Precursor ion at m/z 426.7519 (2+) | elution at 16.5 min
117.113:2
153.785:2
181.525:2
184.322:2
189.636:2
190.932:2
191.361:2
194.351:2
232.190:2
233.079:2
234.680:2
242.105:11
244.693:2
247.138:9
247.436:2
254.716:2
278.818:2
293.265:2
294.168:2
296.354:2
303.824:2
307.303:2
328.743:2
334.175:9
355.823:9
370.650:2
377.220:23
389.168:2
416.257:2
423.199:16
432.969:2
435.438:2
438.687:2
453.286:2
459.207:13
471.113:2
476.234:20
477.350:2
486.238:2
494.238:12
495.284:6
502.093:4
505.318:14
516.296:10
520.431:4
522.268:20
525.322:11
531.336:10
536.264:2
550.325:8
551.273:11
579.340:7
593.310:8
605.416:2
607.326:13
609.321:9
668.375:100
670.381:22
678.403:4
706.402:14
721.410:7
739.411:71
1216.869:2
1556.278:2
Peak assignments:
- y3 +MVK, 377.22
- y4 +K, 505.32
- y5 +Y, 668.38
- y6 +A, 739.41
- b5, 607.33
- b6 +V, 706.40
- a6, 678.40
- int. AYKM, 494.24
Interpretation: LAYKMVK
Confidence: confident, 99%
Mods: none; Theoretical neutral mass: 851.4939 Da; Share of listed intensity explained: 47%; Backbone bonds with an ion: 6 of 6; Protein: Portal protein (11, Q9B0B0); Taxon: Mycobacterium phage; Precursor neutral mass: 851.489 Da; Order not shown by the fragments: none

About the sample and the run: Organism: Mycobacterium phage Bxb1. Pelleted phage particles lysed in 5% SDS/TEAB, S-trap trypsin digestion, desalting; nanoElute 2 with Aurora C18 column, 60 min gradient, timsTOF Pro 2 DDA-PASEF. Sample details: material: purified phage particles; extract: SDS lysate, S-trap tryptic digest. The proteins had been digested by trypsin. The experiment used timsTOF Pro 2 as its mass spectrometer.